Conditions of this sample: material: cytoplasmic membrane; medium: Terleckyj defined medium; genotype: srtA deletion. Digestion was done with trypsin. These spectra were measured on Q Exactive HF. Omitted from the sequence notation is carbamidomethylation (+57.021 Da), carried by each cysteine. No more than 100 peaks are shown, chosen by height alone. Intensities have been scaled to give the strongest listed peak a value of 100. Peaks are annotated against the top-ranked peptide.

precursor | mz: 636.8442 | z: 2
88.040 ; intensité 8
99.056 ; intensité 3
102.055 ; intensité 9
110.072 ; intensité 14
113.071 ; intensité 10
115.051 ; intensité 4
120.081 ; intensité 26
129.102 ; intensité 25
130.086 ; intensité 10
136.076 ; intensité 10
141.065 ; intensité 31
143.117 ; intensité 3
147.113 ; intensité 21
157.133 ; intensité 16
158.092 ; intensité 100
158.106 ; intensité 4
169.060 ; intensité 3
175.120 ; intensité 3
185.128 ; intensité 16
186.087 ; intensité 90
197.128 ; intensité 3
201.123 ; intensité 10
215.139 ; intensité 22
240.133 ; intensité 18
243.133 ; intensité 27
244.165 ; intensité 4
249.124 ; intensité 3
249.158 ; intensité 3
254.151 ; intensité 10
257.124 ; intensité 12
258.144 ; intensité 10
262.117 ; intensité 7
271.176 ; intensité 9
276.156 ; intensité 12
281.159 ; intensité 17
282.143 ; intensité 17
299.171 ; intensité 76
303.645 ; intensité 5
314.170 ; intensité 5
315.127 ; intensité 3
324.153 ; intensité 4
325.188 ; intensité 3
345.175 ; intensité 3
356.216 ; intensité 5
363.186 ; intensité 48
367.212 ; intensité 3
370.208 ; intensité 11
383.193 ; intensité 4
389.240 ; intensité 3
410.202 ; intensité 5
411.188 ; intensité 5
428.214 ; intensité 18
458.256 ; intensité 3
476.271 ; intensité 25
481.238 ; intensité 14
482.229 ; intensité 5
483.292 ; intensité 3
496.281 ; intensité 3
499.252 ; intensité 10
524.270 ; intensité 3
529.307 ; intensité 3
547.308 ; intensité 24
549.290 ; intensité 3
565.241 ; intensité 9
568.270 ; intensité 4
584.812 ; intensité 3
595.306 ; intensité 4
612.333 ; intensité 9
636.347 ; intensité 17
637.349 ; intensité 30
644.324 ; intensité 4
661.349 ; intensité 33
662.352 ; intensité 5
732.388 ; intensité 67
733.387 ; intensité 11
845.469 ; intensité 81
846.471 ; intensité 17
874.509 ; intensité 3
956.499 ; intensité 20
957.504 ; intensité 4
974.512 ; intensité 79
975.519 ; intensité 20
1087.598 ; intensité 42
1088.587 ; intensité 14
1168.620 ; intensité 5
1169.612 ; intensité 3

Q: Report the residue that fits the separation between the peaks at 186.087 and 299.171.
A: Taking the difference yields 113.084, in agreement with leucine or isoleucine (L/I), residue mass 113.084.

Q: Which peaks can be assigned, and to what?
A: 102.055 = immonium E, 129.102 = y1-H2O, 130.086 = y1-NH3, 147.113 = y1, 157.133 = int(AL-CO), 158.092 = a2, 169.060 = b2-NH3, 185.128 = int(AL), 186.087 = b2, 201.123 = int(LS), 215.139 = int(LE-CO), 243.133 = int(LE), 257.124 = int(ANA), 258.144 = y2-H2O, 271.176 = a3, 276.156 = y2, 281.159 = b3-H2O, 282.143 = b3-NH3, 299.171 = b3, 314.170 = int(ALE), 345.175 = y3-H2O, 356.216 = int(LEL), 363.186 = y3, 370.208 = int(LANA), 410.202 = b4-H2O, 411.188 = b4-NH3, 428.214 = b4, 458.256 = y4-H2O, 476.271 = y4, 524.270 = b5-NH3, 547.308 = y5, 595.306 = b6-NH3, 612.333 = b6, 644.324 = y6-NH3, 661.349 = y6, 662.352 = y6 13C, 732.388 = y7, 733.387 = y7 13C, 845.469 = y8, 846.471 = y8 13C, 956.499 = y9-H2O, 957.504 = y9-H2O 13C, 974.512 = y9, 975.519 = y9 13C, 1087.598 = y10

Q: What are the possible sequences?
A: NALELANALSEK (prob. 0.99)

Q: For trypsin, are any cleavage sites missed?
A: No.